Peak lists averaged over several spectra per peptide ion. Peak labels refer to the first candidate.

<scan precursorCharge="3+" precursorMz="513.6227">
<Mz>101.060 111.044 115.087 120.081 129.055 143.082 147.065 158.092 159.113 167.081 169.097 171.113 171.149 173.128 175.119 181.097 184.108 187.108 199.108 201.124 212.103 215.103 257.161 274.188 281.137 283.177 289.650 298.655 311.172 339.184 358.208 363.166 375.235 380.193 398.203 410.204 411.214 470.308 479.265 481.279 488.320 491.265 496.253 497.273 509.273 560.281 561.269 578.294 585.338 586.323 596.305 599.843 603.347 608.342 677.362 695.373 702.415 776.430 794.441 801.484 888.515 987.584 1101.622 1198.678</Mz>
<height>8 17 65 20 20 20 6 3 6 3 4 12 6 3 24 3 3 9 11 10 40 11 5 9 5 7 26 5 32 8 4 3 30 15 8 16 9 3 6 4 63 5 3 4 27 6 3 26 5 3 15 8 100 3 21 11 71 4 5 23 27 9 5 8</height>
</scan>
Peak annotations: 175.119 is y1 +R; 274.188 is y2 +V; 375.235 is y3 +T; 488.320 is y4 +L; 603.347 is y5 +D; 702.415 is y6 +V; 801.484 is y7 +V; 888.515 is y8 +S; 987.584 is y9 +V; 1101.622 is y10 +N; 1198.678 is y11 +P; 599.843 is y11^2+; 143.082 is b1 +[Carbamyl]-V; 158.092 is y1-NH3; 257.161 is y2-NH3; 358.208 is y3-NH3; 470.308 is y4-H2O; 585.338 is y5-H2O; 586.323 is y5-NH3; 115.087 is a1; 159.113 is VS-CO internal; 169.097 is VS-H2O internal; 171.113 is PT-CO internal; 173.128 is TV-CO internal; 181.097 is PT-H2O internal; 184.108 is PN-CO internal; 187.108 is VS internal; 199.108 is PT internal; 201.124 is TV internal; 212.103 is PN internal; 215.103 is VD internal; 311.172 is PNV internal; 398.203 is PNVS internal; 410.204 is PTPN internal; 497.273 is PNVSV internal; 509.273 is PTPNV internal; 596.305 is PTPNVS internal; 411.214 is PTPN internal iso1
What it could be:
* [Carbamyl]-VPTPNVSVVDLTVR (near certain)
PTMs: carbamylation on the N-terminus
Formula: C67H115N19O22
Backbone bonds with an ion: 12 of 13
Protein: Glyceraldehyde-3-phosphate dehydrogenase A (gapA, P0A9B2)
Residues: 233-246

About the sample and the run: The sample was sourced from Escherichia coli. Which fragmentation method? HCD.